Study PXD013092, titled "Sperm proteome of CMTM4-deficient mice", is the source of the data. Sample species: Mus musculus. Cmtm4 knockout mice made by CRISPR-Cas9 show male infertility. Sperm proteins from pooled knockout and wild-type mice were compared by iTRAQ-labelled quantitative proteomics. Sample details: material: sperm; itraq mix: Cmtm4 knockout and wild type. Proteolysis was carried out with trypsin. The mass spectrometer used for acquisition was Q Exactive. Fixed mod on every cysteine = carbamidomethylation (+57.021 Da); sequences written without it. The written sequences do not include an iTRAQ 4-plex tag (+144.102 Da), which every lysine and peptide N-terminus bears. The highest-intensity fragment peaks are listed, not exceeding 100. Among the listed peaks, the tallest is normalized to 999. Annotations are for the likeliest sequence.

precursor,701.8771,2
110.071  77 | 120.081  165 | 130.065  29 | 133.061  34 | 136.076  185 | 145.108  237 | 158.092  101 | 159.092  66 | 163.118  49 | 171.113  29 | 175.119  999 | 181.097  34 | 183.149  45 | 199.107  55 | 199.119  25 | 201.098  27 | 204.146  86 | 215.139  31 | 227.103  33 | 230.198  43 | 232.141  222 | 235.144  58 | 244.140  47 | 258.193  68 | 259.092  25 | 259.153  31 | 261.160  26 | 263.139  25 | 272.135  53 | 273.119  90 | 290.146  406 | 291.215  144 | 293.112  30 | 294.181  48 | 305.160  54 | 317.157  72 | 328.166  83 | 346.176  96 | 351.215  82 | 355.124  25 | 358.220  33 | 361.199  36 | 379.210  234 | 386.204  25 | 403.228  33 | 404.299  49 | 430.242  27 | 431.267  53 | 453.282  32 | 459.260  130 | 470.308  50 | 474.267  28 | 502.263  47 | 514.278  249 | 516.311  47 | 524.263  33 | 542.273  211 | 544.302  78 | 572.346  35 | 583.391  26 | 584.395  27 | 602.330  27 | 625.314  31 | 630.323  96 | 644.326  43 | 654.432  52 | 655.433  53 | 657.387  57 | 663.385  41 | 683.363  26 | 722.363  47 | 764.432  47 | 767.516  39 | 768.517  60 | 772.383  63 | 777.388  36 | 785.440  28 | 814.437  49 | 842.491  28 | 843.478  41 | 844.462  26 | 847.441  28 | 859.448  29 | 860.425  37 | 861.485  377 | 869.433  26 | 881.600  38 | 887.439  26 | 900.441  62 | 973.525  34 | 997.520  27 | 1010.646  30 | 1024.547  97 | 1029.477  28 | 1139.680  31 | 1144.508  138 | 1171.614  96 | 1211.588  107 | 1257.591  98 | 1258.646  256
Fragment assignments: y(1) (175.119) | y(2) (290.146) | y(3) (403.228) | y(4) (516.311) | y(5) (663.385) | y(6) (764.432) | y(7) (861.485) | y(8) (1024.547) | y(9) (1171.614) | b(1) (232.141) | b(2) (379.210) | b(3) (542.273) | b(6) (887.439) | y(1)-NH3 (158.092) | y(2)-H2O (272.135) | y(2)-NH3 (273.119) | y(3)-NH3 (386.204) | y(7)-H2O (843.478) | y(7)-NH3 (844.462) | b(2)-H2O (361.199) | b(3)-H2O (524.263) | b(5)-H2O (722.363) | b(6)-H2O (869.433) | a(1) (204.146) | a(2) (351.215) | a(3) (514.278) | a(6) (859.448) | internal-PT-CO (171.113) | internal-PT-H2O (181.097) | internal-PT (199.107) | internal-FL (261.160) | internal-PTF-H2O (328.166) | internal-PTF (346.176) | internal-PTFL (459.260) | internal-PTFLI (572.346) | imm. F (120.081) | imm. Y (136.076) | cleaved tag (145.108)
Rank 1: SFYPTFLIN[Deamidated]R, confident, 99%
Elemental formula: C65[13C]3H99N14[15N]O17 | Calculated monoisotopic mass: 1401.7414 Da | Share of listed intensity explained: 61% | Bonds covered: 9 of 9 | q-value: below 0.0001 | Protein match: Flavin-containing monooxygenase (Gm4846, B2RWH8) | Residues: 246-255 | Order not shown by the fragments: none